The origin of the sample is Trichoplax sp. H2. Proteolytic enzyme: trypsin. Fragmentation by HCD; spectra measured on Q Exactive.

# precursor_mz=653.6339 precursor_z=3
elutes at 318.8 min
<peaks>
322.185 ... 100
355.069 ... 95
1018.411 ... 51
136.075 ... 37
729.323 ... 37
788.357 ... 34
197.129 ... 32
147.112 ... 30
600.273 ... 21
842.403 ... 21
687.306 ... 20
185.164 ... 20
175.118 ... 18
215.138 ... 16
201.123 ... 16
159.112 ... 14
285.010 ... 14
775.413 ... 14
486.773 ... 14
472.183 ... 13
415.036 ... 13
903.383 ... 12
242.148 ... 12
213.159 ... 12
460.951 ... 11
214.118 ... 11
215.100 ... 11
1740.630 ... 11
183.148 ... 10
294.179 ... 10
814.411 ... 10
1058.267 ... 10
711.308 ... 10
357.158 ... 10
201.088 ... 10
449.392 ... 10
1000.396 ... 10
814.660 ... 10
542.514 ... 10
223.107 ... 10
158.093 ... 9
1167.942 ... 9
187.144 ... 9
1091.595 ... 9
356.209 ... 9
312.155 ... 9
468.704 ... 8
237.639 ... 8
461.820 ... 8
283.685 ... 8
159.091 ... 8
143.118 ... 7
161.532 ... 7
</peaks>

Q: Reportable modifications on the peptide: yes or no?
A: Yes, modified as follows: carbamidomethylation on C1.

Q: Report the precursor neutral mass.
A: Taking the proton mass 1.00728 off the m/z and then multiplying by 3 gives 1957.880 Da.

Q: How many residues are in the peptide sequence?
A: Its length is 17 residues.

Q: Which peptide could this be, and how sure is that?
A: C[Carbamidomethyl]PVDISGLVDDTSYDFR
P(correct): 0.99

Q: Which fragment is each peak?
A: 175.12: y1, 322.19: y2, 600.27: y4, 687.31: y5, 788.36: y6, 903.38: y7, 1018.41: y8, 357.16: b3, 472.18: b4, 729.32: b7, 842.40: b8, 158.09: y1-NH3, 1000.40: y8-H2O, 711.31: b7-H2O, 814.41: a8, 185.16: internal LV-CO, 197.13: internal PV, 201.12: internal IS, 213.16: internal LV, 215.10: internal VD, 312.16: internal PVD, 136.08: Y immonium

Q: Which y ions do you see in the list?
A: y1, y2, y4, y5, y6, y7 and y8.